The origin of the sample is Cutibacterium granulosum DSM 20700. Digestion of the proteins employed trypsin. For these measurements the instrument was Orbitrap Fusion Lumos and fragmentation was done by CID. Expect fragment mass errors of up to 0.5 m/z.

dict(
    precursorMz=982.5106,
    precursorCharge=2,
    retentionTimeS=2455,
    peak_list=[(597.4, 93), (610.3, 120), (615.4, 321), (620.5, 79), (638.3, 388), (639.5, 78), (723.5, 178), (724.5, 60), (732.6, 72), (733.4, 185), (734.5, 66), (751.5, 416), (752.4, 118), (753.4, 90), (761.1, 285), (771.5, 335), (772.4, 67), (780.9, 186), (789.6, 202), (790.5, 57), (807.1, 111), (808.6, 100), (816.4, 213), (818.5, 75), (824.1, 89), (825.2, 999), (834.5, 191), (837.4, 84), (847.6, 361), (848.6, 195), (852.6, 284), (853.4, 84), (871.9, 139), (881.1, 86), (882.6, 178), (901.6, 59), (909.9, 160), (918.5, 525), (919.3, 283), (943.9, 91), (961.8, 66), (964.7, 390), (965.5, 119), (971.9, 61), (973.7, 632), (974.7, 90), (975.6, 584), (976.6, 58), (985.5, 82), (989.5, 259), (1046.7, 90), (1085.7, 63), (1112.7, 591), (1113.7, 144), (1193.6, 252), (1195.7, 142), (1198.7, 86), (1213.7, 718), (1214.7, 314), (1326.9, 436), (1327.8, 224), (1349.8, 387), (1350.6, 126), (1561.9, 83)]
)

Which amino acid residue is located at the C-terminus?
Lysine, written K.

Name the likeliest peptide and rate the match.
SLDAGGHLTHGFRPNISGK
Conf.: high, 99%
Alternatives: none in contention

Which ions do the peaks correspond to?
y6-H2O or b12 2+ = 597.4 | a7 = 610.3 | y6 = 615.4 | b7-H2O = 620.5 | b7 = 638.3 | b7 isotope = 639.5 | a8 or y13-H2O 2+ = 723.5 | y13 2+ = 732.6 | b8-H2O = 733.4 | b8-H2O isotope = 734.5 | b8 = 751.5 | b8 isotope = 752.4 | y14 2+ = 761.1 | y7 = 771.5 | y7 isotope = 772.4 | y15 2+ = 789.6 | y16 2+ = 825.2 | b9-H2O = 834.5 | b9 = 852.6 | b17 2+ = 881.1 | y17 2+ = 882.6 | y8-NH3 = 901.6 | y8 = 918.5 | p-H2O 2+ = 973.7 | y9 = 975.6 | y9 isotope = 976.6 | b10 = 989.5 | b11 = 1046.7 | y10 = 1112.7 | y10 isotope = 1113.7 | b12 = 1193.6 | y11-H2O = 1195.7 | y11 = 1213.7 | y11 isotope = 1214.7 | y12 = 1326.9 | y12 isotope = 1327.8 | b13 = 1349.8 | b13 isotope = 1350.6